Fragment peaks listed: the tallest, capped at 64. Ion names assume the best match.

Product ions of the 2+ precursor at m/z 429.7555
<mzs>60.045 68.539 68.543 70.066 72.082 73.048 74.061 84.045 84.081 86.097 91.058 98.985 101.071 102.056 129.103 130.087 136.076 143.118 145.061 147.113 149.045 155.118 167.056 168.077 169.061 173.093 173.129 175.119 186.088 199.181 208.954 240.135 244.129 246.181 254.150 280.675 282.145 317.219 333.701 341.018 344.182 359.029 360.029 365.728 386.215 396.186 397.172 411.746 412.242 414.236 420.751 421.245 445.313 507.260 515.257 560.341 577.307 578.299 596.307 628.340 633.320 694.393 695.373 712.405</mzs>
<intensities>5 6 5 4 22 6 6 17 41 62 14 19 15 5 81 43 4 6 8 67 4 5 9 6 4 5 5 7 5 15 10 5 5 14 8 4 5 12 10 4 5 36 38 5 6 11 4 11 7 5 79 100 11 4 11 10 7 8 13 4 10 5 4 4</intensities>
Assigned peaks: 147.113 y_1 +K, 246.181 y_2 +V, 317.219 y_3 +A, 445.313 y_4 +K, 560.341 y_5 +D, 280.675 y_5^2, 365.728 y_7^2 +GI, 186.088 b_2 +QG, 712.405 b_7, 129.103 y_1-H2O, 130.087 y_1-NH3, 168.077 b_2-H2O, 169.061 b_2-NH3, 282.145 b_3-NH3, 396.186 b_4-H2O, 397.172 b_4-NH3, 596.307 b_6-NH3, 694.393 b_7-H2O, 695.373 b_7-NH3, 101.071 a_1, 420.751 p-H2O^2, 421.245 p-NH3^2, 244.129 internal DK, 414.236 internal GIDK, 72.082 immonium V, 84.045 immonium Q-NH3, 84.081 immonium K-NH3, 86.097 immonium L/I
Sequences that fit:
* QGIDKAVK 99%
Formula: C37H67N11O12 | Theoretical neutral mass: 857.4971 Da | Mass error: -0.7 ppm | Explained intensity: 67%

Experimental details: Sampled organism(s): Staphylococcus aureus. Sample conditions: material: cytoplasmic proteins; method: label-free nanoLC-MS/MS. Enzymatic digestion was performed using trypsin.